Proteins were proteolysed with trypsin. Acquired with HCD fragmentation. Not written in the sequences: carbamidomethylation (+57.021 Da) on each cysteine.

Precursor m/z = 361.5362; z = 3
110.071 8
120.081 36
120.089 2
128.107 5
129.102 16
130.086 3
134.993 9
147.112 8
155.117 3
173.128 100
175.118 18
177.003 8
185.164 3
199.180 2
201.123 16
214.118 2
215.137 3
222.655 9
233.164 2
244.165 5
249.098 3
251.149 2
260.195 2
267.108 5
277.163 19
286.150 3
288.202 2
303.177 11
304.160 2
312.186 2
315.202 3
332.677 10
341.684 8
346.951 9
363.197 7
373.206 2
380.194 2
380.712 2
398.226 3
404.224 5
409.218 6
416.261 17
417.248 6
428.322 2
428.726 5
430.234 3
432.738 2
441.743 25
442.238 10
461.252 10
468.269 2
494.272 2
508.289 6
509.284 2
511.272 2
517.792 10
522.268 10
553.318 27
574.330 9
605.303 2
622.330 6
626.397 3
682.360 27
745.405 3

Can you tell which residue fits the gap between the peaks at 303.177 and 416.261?
Taking the difference yields 113.084, in agreement with leucine or isoleucine (L/I), residue mass 113.084.

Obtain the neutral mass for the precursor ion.
1081.587 Da, calculated as (m/z − 1.00728) × 3.

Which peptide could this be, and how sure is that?
TVSLEHLQR
Match confidence: 99%
Not ruled out: none in contention

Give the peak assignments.
- y(1) +R, 175.118
- y(2) +Q, 303.177
- y(3) +L, 416.261
- y(4) +H, 553.318
- y(4)^2, 277.163
- y(5) +E, 682.360
- y(5)^2, 341.684
- y(6)^2 +L, 398.226
- y(7)^2 +S, 441.743
- b(2) +TV, 201.123
- y(2)-NH3, 286.150
- y(5)-H2O^2, 332.677
- y(7)-H2O^2, 432.738
- a(2), 173.128
- internal EH-H2O, 249.098
- internal HL, 251.149
- internal EH, 267.108
- internal LEH, 380.194
- immonium H, 110.071

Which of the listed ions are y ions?
y1, y2, y3, y4, y5, y6 and y7.

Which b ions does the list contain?
b2.